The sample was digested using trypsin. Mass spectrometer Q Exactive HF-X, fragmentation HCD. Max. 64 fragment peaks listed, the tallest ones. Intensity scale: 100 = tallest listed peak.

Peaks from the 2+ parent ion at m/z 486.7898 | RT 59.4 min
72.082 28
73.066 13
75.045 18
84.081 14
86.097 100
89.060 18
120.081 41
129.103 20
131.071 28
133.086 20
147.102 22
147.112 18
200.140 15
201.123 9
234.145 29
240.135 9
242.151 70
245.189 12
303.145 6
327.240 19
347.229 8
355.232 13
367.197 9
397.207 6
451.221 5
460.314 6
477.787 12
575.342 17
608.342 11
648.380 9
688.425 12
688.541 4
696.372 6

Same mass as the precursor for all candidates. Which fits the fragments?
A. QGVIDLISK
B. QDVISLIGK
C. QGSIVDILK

Answer: A
Matches (b and y ions) = 6 for A, 1 for B and 1 for C.

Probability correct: 99%
Peak annotations: Imm-V 72.08, Imm-K-NH3 84.08, Imm-L/I 86.10, y1-H2O 129.10, y1 147.11, y2 234.15, y3 347.23, y4 460.31, p-H2O^2+ 477.79, y5 575.34, b6-H2O 608.34, y6 688.43